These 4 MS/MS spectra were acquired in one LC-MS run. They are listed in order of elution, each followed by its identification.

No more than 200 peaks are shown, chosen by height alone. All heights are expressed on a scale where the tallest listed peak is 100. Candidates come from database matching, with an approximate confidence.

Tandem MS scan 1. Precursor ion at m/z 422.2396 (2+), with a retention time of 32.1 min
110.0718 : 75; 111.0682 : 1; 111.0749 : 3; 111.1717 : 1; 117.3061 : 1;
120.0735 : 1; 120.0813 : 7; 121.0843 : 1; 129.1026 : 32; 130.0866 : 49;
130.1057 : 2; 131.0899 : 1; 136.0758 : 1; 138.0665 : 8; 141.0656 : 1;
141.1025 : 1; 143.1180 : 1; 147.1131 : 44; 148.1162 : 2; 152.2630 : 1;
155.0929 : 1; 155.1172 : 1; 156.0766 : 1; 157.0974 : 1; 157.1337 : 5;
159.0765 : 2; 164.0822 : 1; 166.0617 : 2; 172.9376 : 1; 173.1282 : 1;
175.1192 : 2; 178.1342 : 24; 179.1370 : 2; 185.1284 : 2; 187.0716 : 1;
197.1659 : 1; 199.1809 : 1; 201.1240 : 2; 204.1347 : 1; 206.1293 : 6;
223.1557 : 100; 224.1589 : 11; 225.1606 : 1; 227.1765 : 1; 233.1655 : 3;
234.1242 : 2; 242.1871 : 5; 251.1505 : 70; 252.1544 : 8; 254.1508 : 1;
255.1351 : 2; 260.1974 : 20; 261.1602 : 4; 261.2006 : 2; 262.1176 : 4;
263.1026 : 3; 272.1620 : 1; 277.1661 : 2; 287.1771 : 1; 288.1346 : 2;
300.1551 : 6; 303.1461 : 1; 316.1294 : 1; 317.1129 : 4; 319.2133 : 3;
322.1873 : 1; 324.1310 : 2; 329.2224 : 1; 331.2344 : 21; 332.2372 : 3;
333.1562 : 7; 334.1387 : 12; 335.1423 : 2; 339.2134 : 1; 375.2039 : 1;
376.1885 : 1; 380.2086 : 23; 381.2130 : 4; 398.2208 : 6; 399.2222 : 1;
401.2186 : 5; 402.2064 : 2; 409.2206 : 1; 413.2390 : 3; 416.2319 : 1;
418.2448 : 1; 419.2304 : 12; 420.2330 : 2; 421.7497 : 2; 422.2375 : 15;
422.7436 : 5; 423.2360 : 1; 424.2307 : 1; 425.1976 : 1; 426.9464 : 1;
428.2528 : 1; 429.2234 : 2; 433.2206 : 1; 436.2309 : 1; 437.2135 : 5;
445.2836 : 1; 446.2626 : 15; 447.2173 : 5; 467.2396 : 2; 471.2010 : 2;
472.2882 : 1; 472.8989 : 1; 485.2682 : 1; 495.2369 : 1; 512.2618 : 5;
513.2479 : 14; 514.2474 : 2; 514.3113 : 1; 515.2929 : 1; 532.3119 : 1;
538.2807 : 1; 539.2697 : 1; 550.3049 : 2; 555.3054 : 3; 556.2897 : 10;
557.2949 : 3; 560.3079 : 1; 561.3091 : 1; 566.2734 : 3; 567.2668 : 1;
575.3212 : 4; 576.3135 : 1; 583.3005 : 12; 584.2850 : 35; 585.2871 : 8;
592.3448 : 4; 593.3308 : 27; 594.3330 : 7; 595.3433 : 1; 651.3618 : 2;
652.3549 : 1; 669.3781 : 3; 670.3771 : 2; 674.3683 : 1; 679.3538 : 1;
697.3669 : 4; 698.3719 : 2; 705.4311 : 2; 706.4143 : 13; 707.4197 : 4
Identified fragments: y1 = 147.11, y2 = 260.20, y3 = 331.23, y4 = 446.26, y5 = 593.33, y6 = 706.41, b2 = 251.15, b3 = 398.22, b4 = 513.25, b5 = 584.29, b6 = 697.37, y1-18 = 129.10, y1-17 = 130.09, y2-18 = 242.19, y4-18 = 428.25, b3-18 = 380.21, b4-18 = 495.24, b5-18 = 566.27, b6-18 = 679.35, a2 = 223.16, a5 = 556.29, a6 = 669.38, p-18(2+) = 413.24, p(2+) = 422.24, internal AI-28 = 157.13, internal N[Deamidated]A-28 = 159.08, internal AI = 185.13, internal N[Deamidated]A = 187.07, internal IF-28 = 233.17, internal IF = 261.16, internal FN[Deamidated] = 263.10, internal N[Deamidated]AI = 300.16, internal FN[Deamidated]A = 334.14, internal IFN[Deamidated] = 376.19, imm(H) = 110.07, imm(F) = 120.08, imm(H) isotope = 111.07, imm(F) isotope = 121.08, y1-18 isotope = 130.11, y1-17 isotope = 131.09, y1 isotope = 148.12, a2 isotope = 224.16, a2 2nd isotope = 225.16, b2 isotope = 252.15, y2 isotope = 261.20, y3 isotope = 332.24, internal FN[Deamidated]A isotope = 335.14, b3-18 isotope = 381.21, b3 isotope = 399.22, p(2+) isotope = 422.74, b4 isotope = 514.25, a5 isotope = 557.29, b5 isotope = 585.29, y5 isotope = 594.33, a6 isotope = 670.38, b6 isotope = 698.37, y6 isotope = 707.42
Rank 1: HIFN[Deamidated]AIK
Confidence in the match: firm, 99%
Residues whose order the peaks leave open: none

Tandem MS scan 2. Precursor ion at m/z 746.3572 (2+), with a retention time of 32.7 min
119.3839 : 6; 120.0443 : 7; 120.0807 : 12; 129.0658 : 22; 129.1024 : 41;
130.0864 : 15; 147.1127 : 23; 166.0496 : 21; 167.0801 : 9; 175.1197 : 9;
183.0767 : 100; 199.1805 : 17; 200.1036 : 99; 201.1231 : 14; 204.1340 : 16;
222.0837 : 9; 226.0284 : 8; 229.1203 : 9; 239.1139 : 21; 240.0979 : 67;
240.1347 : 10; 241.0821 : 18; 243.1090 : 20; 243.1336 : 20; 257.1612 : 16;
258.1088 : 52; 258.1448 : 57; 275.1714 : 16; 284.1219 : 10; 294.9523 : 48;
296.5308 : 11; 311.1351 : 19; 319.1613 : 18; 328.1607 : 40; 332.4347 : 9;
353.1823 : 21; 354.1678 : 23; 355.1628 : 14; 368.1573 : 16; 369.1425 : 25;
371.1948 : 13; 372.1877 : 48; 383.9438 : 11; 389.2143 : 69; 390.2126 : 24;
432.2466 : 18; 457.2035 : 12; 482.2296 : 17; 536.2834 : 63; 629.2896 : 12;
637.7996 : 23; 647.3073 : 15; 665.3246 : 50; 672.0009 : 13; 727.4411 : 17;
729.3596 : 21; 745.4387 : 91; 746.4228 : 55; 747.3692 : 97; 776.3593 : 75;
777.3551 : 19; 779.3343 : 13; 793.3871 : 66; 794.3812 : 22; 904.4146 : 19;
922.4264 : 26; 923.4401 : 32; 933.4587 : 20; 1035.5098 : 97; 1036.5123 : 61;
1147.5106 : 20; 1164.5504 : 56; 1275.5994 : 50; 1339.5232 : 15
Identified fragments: y1 = 147.11, y2 = 275.17, y3 = 389.21, y4 = 536.28, y5 = 665.32, y6 = 793.39, y7 = 922.43, y8 = 1035.51, y9 = 1164.55, b2 = 200.10, b3 = 328.16, b4 = 457.20, y1-18 = 129.10, y1-17 = 130.09, y2-18 = 257.16, y2-17 = 258.14, y3-17 = 372.19, y6-17 = 776.36, y7-18 = 904.41, y10-18(2+) = 637.80, b2-17 = 183.08, b3-17 = 311.14, internal NQ = 243.11, internal Q[Deamidated]L = 243.13, internal QQ[Deamidated] = 258.11, internal QQ[Deamidated]L = 371.19, imm(F) = 120.08, y8 isotope = 1036.51
Rank 1: AQQQ[Deamidated]LEQEFNQK
Confidence in the match: firm, 99%
Residues whose order the peaks leave open: A1-Q2

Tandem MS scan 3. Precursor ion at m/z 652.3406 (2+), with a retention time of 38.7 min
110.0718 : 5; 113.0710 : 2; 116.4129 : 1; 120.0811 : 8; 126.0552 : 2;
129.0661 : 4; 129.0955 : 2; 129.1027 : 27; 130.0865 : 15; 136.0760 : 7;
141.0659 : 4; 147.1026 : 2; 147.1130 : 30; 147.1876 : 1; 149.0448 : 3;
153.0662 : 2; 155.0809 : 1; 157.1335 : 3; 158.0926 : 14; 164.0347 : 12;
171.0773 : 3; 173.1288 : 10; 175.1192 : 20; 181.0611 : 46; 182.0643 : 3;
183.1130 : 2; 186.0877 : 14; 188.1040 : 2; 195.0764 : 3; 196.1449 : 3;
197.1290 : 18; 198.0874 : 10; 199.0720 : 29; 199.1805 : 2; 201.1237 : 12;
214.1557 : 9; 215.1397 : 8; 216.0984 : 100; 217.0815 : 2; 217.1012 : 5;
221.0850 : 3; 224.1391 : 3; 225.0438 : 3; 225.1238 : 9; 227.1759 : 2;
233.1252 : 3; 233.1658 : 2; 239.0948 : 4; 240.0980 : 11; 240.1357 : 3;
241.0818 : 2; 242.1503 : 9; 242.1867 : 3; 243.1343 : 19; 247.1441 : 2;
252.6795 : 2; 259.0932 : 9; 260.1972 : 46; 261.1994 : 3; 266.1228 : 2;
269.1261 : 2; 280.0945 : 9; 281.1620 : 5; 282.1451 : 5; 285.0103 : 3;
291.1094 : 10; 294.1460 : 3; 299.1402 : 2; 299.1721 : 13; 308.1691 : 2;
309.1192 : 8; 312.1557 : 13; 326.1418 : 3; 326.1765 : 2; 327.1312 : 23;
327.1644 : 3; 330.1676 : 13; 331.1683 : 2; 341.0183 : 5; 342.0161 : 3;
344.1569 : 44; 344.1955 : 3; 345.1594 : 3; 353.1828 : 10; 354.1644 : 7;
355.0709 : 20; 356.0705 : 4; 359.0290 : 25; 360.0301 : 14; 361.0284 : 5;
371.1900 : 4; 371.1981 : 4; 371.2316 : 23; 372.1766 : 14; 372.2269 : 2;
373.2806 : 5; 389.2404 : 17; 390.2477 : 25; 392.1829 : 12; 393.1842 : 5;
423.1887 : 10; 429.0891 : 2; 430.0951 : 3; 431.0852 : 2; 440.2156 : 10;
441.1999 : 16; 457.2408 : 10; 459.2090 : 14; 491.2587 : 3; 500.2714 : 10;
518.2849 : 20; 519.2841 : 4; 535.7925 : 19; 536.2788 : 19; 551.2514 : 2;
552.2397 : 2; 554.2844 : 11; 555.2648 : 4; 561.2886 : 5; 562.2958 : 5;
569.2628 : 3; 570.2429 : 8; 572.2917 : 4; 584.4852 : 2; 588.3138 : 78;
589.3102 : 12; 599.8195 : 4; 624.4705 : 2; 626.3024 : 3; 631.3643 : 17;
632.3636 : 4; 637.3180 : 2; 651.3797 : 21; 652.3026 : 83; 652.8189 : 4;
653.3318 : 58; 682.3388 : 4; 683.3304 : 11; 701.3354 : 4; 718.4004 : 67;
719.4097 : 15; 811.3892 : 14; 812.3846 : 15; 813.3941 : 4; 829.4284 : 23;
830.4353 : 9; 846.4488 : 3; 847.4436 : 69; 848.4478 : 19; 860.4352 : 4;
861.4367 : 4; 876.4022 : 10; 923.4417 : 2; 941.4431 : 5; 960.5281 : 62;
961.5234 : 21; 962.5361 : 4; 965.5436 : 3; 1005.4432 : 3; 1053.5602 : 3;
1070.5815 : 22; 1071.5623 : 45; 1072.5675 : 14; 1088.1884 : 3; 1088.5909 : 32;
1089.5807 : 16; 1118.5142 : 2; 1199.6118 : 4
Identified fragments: y1 = 147.11, y2 = 260.20, y3 = 389.24, y4 = 518.28, y5 = 631.36, y6 = 718.40, y7 = 847.44, y8 = 960.53, y9 = 1088.59, b2 = 216.10, b3 = 344.16, b4 = 457.24, y1-18 = 129.10, y1-17 = 130.09, y2-18 = 242.19, y3-18 = 371.23, y4-18 = 500.27, y7-18 = 829.43, y9-18 = 1070.58, y9-17 = 1071.56, y9-18(2+) = 535.79, y9-17(2+) = 536.28, y10-17 = 1199.61, y10-18(2+) = 599.82, b2-18 = 198.09, b2-17 = 199.07, b3-17 = 327.13, b4-17 = 440.22, b5-17 = 569.26, a2 = 188.10, internal SL-28 = 173.13, internal SL-18 = 183.11, internal SL = 201.12, internal QL-28 = 214.16, internal LE-28 = 215.14, internal ES = 217.08, internal LE-18 = 225.12, internal Q[Deamidated]E-18 = 241.08, internal QL = 242.15, internal LE = 243.13, internal Q[Deamidated]E = 259.09, internal LES-18 = 312.16, internal LES = 330.17, internal LQ[Deamidated]E-18 = 354.16, internal LQ[Deamidated]E = 372.18, internal ESLQ[Deamidated] = 459.21, b2 isotope = 217.10, y2 isotope = 261.20, internal LES isotope = 331.17, b3 isotope = 345.16, y4 isotope = 519.28, y5 isotope = 632.36, y6 isotope = 719.41, y7-18 isotope = 830.44, y7 isotope = 848.45, y8 isotope = 961.52, y9-17 isotope = 1072.57
Rank 1: SQQLESLQ[Deamidated]EIK
Confidence in the match: firm, 99%
Residues whose order the peaks leave open: S1-Q2

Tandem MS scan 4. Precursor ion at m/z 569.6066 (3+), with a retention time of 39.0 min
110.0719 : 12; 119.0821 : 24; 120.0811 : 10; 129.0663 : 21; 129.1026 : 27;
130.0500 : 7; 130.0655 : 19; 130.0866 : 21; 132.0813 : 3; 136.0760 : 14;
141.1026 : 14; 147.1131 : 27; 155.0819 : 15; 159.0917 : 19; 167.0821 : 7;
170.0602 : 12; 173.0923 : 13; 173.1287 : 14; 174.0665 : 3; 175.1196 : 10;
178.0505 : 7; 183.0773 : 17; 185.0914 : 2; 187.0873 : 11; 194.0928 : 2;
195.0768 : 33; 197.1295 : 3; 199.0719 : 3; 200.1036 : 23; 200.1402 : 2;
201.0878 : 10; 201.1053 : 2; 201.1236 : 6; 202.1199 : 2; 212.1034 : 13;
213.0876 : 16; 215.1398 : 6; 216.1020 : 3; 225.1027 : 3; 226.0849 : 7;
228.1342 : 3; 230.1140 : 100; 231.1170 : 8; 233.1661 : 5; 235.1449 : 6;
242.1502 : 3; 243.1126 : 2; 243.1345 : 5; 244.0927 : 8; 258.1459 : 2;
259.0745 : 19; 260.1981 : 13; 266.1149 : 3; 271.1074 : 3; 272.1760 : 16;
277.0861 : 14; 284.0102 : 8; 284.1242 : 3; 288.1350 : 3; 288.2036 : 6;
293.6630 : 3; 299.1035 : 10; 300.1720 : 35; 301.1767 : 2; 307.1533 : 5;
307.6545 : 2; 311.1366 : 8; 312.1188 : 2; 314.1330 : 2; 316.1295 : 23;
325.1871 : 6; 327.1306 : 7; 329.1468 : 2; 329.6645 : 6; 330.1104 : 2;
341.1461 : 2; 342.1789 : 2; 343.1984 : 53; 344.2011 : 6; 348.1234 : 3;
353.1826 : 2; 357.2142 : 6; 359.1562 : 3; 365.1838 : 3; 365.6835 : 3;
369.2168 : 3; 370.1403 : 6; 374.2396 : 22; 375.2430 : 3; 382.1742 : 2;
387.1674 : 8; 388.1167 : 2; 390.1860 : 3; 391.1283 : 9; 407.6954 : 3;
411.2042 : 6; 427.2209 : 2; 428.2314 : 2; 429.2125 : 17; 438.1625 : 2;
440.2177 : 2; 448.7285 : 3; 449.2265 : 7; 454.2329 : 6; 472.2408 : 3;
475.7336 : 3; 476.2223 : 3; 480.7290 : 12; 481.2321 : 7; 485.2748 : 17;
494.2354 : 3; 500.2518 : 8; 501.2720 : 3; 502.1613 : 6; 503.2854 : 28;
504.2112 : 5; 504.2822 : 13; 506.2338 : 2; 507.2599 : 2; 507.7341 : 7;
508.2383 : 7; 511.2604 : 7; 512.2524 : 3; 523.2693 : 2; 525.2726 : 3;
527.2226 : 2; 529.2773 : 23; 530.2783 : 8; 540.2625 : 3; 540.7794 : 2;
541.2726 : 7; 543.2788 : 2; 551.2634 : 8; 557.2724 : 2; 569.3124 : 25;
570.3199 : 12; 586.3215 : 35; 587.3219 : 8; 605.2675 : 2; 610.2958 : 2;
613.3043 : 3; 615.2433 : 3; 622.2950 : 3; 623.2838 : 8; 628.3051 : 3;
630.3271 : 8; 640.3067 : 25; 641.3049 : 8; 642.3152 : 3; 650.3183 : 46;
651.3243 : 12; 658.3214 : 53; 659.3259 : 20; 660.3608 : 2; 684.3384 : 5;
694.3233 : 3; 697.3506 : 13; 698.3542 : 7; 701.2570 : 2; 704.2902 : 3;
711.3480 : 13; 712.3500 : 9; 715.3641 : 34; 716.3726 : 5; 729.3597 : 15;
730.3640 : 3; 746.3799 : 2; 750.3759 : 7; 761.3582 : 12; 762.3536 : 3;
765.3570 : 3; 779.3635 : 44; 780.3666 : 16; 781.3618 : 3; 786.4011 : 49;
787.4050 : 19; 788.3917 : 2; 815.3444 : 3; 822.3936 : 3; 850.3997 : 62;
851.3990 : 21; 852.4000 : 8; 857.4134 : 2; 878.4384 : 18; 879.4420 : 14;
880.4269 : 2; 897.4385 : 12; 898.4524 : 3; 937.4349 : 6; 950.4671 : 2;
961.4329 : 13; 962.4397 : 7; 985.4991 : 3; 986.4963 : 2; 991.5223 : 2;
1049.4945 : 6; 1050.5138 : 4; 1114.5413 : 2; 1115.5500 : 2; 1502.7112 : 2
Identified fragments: y1 = 147.11, y2 = 260.20, y3 = 374.24, y4 = 503.29, y5 = 650.32, y6 = 779.36, y6(2+) = 390.19, y7 = 850.40, y9 = 1049.49, b2 = 230.11, b3 = 343.20, b4 = 529.28, b5 = 658.32, b6 = 729.36, b7 = 857.41, y1-18 = 129.10, y1-17 = 130.09, y3-17 = 357.21, y4-18 = 485.27, y5-64 = 586.32, y6-64 = 715.36, y6-18 = 761.36, y7-64 = 786.40, y8-17 = 961.43, y8-18(2+) = 480.73, y9-64 = 985.50, y10-64 = 1114.54, b2-18 = 212.10, b2-17 = 213.09, b3-18 = 325.19, b4-17 = 512.25, b5-18 = 640.31, b6-18 = 711.35, a2 = 202.12, a5 = 630.33, internal EA-28 = 173.09, internal EA-18 = 183.08, internal AQ = 200.10, internal NI-28 = 200.14, internal EA = 201.09, internal EN-18 = 226.08, internal NI = 228.13, internal QL = 242.15, internal EN = 244.09, internal EM[Oxidation]-18 = 259.07, internal LW-28 = 272.18, internal EM[Oxidation] = 277.09, internal WE-28 = 288.14, internal LW = 300.17, internal EAQ-18 = 311.14, internal WE = 316.13, internal EAQ = 329.15, internal AEM[Oxidation]-18 = 330.11, internal AEM[Oxidation] = 348.12, internal WEA = 387.17, internal M[Oxidation]EN = 391.13, internal LWE-18 = 411.20, internal QLW = 428.23, internal LWE = 429.21, internal LWEA = 500.25, internal M[Oxidation]ENI = 504.21, internal QLWE = 557.27, imm(W) = 159.09, internal AQ isotope = 201.11, b2 isotope = 231.12, internal LW isotope = 301.18, b3 isotope = 344.20, y3 isotope = 375.24, y8-18(2+) isotope = 481.23, b4 isotope = 530.28, y5-64 isotope = 587.32, b5-18 isotope = 641.30, y5 isotope = 651.32, b5 isotope = 659.33, b6-18 isotope = 712.35, y6-64 isotope = 716.37, b6 isotope = 730.36, y6 isotope = 780.37, y7-64 isotope = 787.41, y7 isotope = 851.40, y7 2nd isotope = 852.40, y8-17 isotope = 962.44, y9-64 isotope = 986.50, y10-64 isotope = 1115.55
Rank 1: TQLWEAQAEM[Oxidation]ENIK
Confidence in the match: firm, 99%
Residues whose order the peaks leave open: T1-Q2

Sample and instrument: Organism(s): Homo sapiens. Digested with trypsin. For these spectra the fragmentation method was HCD.